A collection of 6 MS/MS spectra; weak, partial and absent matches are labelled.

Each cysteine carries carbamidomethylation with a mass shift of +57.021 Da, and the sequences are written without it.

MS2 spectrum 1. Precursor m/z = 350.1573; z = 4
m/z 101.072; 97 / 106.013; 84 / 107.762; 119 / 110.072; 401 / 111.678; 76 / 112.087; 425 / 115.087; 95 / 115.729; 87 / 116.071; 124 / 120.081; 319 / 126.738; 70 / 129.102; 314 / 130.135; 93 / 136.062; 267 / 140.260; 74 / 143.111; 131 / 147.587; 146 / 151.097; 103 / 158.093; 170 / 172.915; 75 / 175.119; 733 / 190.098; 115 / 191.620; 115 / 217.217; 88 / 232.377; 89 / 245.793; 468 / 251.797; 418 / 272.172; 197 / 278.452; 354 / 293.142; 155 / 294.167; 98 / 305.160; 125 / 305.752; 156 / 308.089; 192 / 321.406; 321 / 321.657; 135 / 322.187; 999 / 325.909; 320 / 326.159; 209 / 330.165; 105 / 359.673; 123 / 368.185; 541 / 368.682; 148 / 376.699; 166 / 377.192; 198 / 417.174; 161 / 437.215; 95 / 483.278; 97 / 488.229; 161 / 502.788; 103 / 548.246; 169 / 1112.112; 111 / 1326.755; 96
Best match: HRS[Phospho]RTDQDFR, probability 70%; else HRSRT[Phospho]DQDFR, probability 30%
The fragments leave the site open.
Assigned peaks under the best match:
101.072,Imm-Q
110.072,Imm-H
112.087,Imm-R-17
120.081,Imm-F
147.587,b2^2
158.093,y1-17
175.119,y1
278.452,b6^3
294.167,b2
305.160,y2-17
322.187,y2
368.185,b6-98^2
368.682,b6-98^2 isotope
417.174,b6^2
437.215,y3
548.246,y4-17

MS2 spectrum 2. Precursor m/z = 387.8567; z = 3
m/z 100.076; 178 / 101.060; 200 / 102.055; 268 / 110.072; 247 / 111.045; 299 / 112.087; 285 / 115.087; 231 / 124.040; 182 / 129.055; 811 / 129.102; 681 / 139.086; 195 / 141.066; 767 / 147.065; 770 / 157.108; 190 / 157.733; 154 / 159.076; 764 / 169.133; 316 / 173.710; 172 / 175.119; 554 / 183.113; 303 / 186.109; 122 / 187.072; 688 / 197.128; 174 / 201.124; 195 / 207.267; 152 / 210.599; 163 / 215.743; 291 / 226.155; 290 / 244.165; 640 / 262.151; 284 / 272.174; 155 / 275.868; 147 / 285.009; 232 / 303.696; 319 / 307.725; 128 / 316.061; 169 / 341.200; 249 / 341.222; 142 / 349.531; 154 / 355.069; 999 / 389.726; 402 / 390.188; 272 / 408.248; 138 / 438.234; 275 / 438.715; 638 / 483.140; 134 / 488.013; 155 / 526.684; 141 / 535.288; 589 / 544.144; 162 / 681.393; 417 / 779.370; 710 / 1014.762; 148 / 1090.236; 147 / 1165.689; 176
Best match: not identified

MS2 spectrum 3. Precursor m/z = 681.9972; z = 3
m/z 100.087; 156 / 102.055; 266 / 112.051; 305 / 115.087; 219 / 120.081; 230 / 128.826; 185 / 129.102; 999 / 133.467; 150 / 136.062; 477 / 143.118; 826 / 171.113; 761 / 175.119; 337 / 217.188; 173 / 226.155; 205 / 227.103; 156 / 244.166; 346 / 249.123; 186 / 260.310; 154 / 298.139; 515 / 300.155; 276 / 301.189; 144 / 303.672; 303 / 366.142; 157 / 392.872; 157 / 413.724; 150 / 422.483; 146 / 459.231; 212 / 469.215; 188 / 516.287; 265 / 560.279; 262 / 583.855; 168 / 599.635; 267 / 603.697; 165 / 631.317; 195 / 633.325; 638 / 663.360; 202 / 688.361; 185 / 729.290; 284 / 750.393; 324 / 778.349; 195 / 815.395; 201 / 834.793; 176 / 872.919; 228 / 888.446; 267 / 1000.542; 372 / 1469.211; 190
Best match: unidentified

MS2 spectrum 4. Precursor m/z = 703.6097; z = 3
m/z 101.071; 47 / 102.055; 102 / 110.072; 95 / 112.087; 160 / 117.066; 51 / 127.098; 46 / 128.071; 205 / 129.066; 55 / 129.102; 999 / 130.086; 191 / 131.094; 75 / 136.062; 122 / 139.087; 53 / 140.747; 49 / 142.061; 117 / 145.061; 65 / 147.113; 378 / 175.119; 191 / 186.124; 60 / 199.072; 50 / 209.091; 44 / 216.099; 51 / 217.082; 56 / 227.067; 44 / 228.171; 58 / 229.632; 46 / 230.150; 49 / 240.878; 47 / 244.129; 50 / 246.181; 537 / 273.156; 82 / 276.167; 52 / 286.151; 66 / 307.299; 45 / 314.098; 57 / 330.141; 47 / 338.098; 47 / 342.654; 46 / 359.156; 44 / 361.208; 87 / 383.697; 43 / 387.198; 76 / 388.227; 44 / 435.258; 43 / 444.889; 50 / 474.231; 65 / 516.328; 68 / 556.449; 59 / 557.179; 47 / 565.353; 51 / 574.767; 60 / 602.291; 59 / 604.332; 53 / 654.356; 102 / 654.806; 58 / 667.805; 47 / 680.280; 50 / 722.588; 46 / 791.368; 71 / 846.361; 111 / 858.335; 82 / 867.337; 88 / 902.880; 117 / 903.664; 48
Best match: unknown

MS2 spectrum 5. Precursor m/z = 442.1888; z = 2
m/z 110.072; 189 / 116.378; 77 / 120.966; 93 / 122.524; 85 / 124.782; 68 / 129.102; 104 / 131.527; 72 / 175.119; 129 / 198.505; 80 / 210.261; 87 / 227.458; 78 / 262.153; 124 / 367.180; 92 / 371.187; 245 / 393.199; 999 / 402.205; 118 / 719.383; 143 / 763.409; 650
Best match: no confident match

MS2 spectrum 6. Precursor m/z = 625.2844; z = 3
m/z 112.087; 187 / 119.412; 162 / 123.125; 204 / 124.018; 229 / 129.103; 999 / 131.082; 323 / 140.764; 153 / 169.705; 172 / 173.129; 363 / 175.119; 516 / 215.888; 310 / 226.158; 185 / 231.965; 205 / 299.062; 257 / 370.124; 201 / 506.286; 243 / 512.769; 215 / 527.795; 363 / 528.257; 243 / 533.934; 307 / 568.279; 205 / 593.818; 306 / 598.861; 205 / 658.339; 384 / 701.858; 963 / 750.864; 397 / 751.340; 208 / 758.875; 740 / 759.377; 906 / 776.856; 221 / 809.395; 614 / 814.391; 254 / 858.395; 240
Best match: no peptide assigned

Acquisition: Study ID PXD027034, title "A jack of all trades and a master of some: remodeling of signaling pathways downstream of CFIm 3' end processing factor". Organism(s): Homo sapiens. The study examines the signalling pathways downstream of the mammalian 3' end processing factor CFIm. Human cell lines with siRNA knockdown or stable overexpression of CFIm25 (NUDT21) or CFIm68 (CPSF6) were profiled by multi-omics, including TMT-labelled proteome and phosphoproteome analysis. These runs are phosphopeptide-enriched TMT pools that each combine several conditions. Urea lysis, reduction and alkylation, Lys-C/trypsin digestion, C18 desalting, TMT 6-plex labelling, IMAC phosphopeptide enrichment; nano-LC C18 90 min gradient, Q Exactive HF, top-10 data-dependent acquisition. Spectrometer: Q Exactive HF.